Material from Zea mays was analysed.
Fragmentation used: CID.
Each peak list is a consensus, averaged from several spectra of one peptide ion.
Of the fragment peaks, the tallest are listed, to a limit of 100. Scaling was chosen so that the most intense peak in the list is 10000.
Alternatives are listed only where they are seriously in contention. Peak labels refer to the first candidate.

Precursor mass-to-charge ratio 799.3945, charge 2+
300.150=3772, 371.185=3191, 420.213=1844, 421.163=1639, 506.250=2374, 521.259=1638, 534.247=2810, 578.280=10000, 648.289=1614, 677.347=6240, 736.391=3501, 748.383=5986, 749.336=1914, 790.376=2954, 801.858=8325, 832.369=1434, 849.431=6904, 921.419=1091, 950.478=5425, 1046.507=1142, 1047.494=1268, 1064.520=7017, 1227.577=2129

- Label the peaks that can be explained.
  b3 at 300.150; b4 at 371.185; y4 at 420.213; a5 at 506.250; y5 at 521.259; b5 at 534.247; y6 at 578.280; b6 at 648.289; y7 at 677.347; y8 at 748.383; b7 at 749.336; precursor-H2O(2+) at 790.376; b8-H2O at 832.369; y9 at 849.431; b9 at 921.419; y10 at 950.478; y11-H2O at 1046.507; y11-NH3 at 1047.494; y11 at 1064.520; y12 at 1227.577

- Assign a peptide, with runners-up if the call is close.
  #1 ALDAYNTTAVGTGTSR (prob. 99%)

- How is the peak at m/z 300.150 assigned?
  The ion b3 accounts for m/z 300.150: the first 3 residues (ALD), charge 1+.

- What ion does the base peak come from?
  m/z: 578.280 | Ion: y6 | Description: the last 6 residues (GTGTSR), charge 1+

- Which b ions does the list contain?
  b3, b4, b5, b6, b7 and b9.